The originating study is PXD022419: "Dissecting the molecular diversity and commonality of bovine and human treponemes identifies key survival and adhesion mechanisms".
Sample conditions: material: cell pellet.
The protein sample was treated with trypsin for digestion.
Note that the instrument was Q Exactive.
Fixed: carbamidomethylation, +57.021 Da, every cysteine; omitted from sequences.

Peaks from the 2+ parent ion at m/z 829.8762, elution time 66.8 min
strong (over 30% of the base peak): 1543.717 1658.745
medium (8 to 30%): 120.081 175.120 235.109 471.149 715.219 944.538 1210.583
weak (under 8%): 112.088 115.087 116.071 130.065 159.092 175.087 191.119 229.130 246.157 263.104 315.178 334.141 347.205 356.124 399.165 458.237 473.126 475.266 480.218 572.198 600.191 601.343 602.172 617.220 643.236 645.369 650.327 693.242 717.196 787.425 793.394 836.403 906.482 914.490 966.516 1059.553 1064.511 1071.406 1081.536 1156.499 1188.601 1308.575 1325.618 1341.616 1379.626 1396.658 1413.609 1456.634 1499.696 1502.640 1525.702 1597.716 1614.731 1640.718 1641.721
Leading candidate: DFADEDIWGIQTAR and a sodium ion in place of a proton (+21.982 Da), position not fixed by the fragments
Estimated confidence: probable
Protein match: Flagellar filament outer layer protein (flaA, A0A0B7GZY3); Residues: 293-306
Peak annotations: 1658.745 (precursor), 1543.717 (y13), 175.120 (y1), 235.109 (a2), 944.538 (y8), 715.219 (b6), 471.149 (b4), 120.081 (imm F), 263.104 (b2), 600.191 (b5), 1188.601 (y10), 645.369 (y6), 112.088 (imm R-17), 1325.618 (y11), 1525.702 (y13-18), 1059.553 (y9), 475.266 (y4), 334.141 (b3), 246.157 (y2), 347.205 (y3), 1071.406 (b9), 1396.658 (y12), 1413.609 (b12), 159.092 (imm W), 356.124 (int(FAD[Cation:Na])), 229.130 (y2-17), 1308.575 (y11-17), 1379.626 (y12-17), 572.198 (a5), 458.237 (y4-17)